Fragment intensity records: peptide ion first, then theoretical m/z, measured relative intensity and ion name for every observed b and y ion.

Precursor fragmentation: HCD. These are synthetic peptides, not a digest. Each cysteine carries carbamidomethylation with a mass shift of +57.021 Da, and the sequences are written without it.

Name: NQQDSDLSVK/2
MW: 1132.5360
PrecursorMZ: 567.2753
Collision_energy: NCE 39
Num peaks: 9
147.11 926 y1
243.11 460 b2
246.18 553 y2
333.21 999 y3
446.30 761 y4
561.32 338 y5
648.36 506 y6
763.38 798 y7
891.44 242 y8

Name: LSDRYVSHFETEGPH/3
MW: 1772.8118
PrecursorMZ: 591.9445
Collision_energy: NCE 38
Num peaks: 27
156.08 999 y1
201.12 48 b2
253.13 504 y2
310.15 573 y3
318.16 8 b5++
411.21 18 b7++
439.19 128 y4
472.25 171 b4
477.21 72 y8++
479.74 364 b8++
540.24 313 y5
553.27 150 b9++
617.80 224 b10++
635.31 105 b5
668.32 92 b11++
669.28 222 y6
732.84 40 b12++
734.38 212 b6
761.35 102 b13++
816.35 260 y7
821.42 593 b7
830.87 31 y14++
953.41 19 y8
958.47 226 b8
1040.44 32 y9
1105.54 22 b9
1234.59 18 b10

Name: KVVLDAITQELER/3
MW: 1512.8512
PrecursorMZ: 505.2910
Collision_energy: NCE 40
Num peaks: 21
175.12 813 y1
209.13 25 y3++
228.17 55 b2
278.18 7 b5++
304.16 322 y2
327.24 161 b3
337.68 16 y5++
388.20 27 y6++
417.25 724 y3
420.76 32 b8++
440.32 161 b4
546.29 954 y4
555.35 326 b5
626.39 821 b6
674.35 647 y5
739.47 154 b7
775.39 999 y6
840.52 13 b8
888.48 35 y7
959.52 8 y8
1074.54 10 y9

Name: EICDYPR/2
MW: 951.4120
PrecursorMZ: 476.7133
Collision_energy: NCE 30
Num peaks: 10
175.12 110 y1
243.13 41 b2
272.17 433 y2
355.65 277 y5++
403.16 4 b3
412.19 21 y6++
435.24 547 y3
550.26 511 y4
710.29 999 y5
823.38 16 y6

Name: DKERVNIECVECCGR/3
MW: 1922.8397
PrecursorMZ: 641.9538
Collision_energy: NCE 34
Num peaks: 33
175.12 160 y1
187.09 7 b3++
196.59 5 y3++
232.14 155 y2
244.13 39 b2
265.14 23 b4++
276.60 51 y4++
314.67 25 b5++
371.70 319 b6++
373.17 22 b3
390.66 21 y6++
392.17 232 y3
428.24 156 b7++
470.68 42 y7++
492.76 200 b8++
529.27 65 b4
552.20 616 y4
572.77 168 b9++
622.31 31 b10++
628.34 65 b5
681.24 999 y5
686.83 14 b11++
742.38 345 b6
776.34 53 y12++
780.31 418 y6
840.87 180 y13++
855.47 115 b7
940.34 446 y7
984.51 155 b8
1069.39 128 y8
1144.54 29 b9
1182.47 11 y9
1243.61 7 b10

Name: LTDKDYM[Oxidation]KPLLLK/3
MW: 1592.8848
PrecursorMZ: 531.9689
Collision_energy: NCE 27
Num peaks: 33
147.11 271 y1
187.14 289 y3++
215.14 256 b2
260.20 104 y2
292.21 69 y5++
330.17 29 b3
356.26 30 y6++
373.28 33 y3
429.78 26 y7++
442.20 28 b7++
458.26 30 b4
486.36 19 y4
506.24 72 b8++
511.31 799 y8++
554.77 12 b9++
568.82 55 y9++
573.29 229 b5
583.42 445 y5
611.31 42 b10++
632.87 179 y10++
667.85 153 b11++
690.38 798 y11++
711.51 82 y6
724.40 151 b12++
736.35 40 b6
740.91 999 y12++
858.55 12 y7
883.39 77 b7
1011.48 20 b8
1021.61 14 y8
1136.64 21 y9
1221.62 11 b10
1334.70 10 b11

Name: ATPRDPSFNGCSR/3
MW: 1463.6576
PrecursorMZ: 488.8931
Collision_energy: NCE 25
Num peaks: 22
173.09 137 b2
175.12 10 y1
240.11 6 y4++
262.15 16 y2
270.14 7 b3
297.13 24 y5++
370.66 22 y6++
422.18 17 y3
436.72 6 b8++
462.70 16 y8++
479.20 121 y4
493.74 7 b9++
541.27 23 b5
593.25 148 y5
598.27 10 y10++
646.79 999 y11++
697.32 14 y12++
725.36 46 b7
740.31 38 y6
827.35 4 y7
872.43 23 b8
924.40 18 y8

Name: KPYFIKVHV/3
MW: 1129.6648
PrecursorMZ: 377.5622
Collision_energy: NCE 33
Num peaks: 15
118.09 158 y1
226.15 96 b2
255.15 999 y2
354.21 311 y3
371.73 31 y6++
389.22 57 b3
453.27 70 y7++
482.31 311 y4
501.79 131 y8++
507.30 21 b8++
536.29 193 b4
595.39 177 y5
649.37 35 b5
742.46 332 y6
905.52 182 y7